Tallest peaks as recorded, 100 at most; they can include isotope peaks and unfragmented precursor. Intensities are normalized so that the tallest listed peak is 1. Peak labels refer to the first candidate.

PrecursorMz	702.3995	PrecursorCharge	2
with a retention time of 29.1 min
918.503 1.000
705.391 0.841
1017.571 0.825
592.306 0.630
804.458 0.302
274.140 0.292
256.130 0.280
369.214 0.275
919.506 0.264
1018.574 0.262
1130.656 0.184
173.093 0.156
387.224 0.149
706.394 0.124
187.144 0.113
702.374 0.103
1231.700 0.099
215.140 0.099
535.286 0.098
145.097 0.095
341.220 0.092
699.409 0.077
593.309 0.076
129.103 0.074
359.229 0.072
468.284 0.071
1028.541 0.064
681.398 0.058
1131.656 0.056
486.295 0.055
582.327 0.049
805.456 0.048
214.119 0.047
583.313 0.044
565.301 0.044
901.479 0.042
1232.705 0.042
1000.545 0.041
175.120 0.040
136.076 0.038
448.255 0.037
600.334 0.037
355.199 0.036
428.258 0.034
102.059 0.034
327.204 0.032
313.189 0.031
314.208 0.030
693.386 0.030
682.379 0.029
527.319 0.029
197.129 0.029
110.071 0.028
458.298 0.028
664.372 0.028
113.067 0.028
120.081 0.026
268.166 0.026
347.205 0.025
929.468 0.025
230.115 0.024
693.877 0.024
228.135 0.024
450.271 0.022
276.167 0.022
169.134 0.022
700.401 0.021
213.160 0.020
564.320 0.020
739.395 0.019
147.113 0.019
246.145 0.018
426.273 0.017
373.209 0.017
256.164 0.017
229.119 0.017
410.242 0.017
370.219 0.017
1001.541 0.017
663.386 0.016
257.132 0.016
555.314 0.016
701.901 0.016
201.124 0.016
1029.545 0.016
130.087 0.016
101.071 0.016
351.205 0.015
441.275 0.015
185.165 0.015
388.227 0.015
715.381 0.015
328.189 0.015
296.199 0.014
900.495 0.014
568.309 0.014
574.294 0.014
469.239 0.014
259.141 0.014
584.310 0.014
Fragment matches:
| m/z | ion |
|---|---|
| 175.12 | y1 |
| 276.17 | y2 |
| 347.21 | y3 |
| 448.26 | y4 |
| 535.29 | y5 |
| 592.31 | y6 |
| 705.39 | y7 |
| 804.46 | y8 |
| 918.50 | y9 |
| 1017.57 | y10 |
| 1130.66 | y11 |
| 1231.70 | y12 |
| 173.09 | b2 |
| 274.14 | b3 |
| 387.22 | b4 |
| 486.30 | b5 |
| 600.33 | b6 |
| 699.41 | b7 |
| 259.14 | y2-NH3 |
| 574.29 | y6-H2O |
| 900.50 | y9-H2O |
| 901.48 | y9-NH3 |
| 1000.55 | y10-NH3 |
| 256.13 | b3-H2O |
| 369.21 | b4-H2O |
| 468.28 | b5-H2O |
| 582.33 | b6-H2O |
| 583.31 | b6-NH3 |
| 681.40 | b7-H2O |
| 682.38 | b7-NH3 |
| 145.10 | a2 |
| 246.15 | a3 |
| 359.23 | a4 |
| 458.30 | a5 |
| 693.39 | precursor-H2O++ |
| 185.17 | int. IV-CO |
| 187.14 | int. TI-CO |
| 197.13 | int. TI-H2O |
| 213.16 | int. IV |
| 214.12 | int. VN |
| 215.14 | int. TI |
| 296.20 | int. TIV-H2O |
| 313.19 | int. VNV |
| 314.21 | int. TIV |
| 327.20 | int. IVN |
| 426.27 | int. IVNV |
| 257.13 | b3-H2O isotope |
| 370.22 | b4-H2O isotope |
| 388.23 | b4 isotope |
| 593.31 | y6 isotope |
| 706.39 | y7 isotope |
| 805.46 | y8 isotope |
| 919.51 | y9 isotope |
| 1001.54 | y10-NH3 isotope |
| 1018.57 | y10 isotope |
| 1131.66 | y11 isotope |
| 1232.71 | y12 isotope |
First choice: TATIVNVLGSTATR (0.99)
Modifications: none
Monoisotopic mass: 1402.7780 Da
Share of listed intensity explained: 86%
Protein match: Glutamine--fructose-6-phosphate aminotransferase [isomerizing] (glmS, Q6LWM9)
Protein's organism: Methanococcus maripaludis

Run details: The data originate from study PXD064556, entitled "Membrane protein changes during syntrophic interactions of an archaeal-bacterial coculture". Species listed for the study: Nitratidesulfovibrio vulgaris str. Hildenborough and Methanococcus maripaludis S2. Protein cleavage by trypsin. Instrument = Orbitrap Exploris 480; fragmentation = HCD.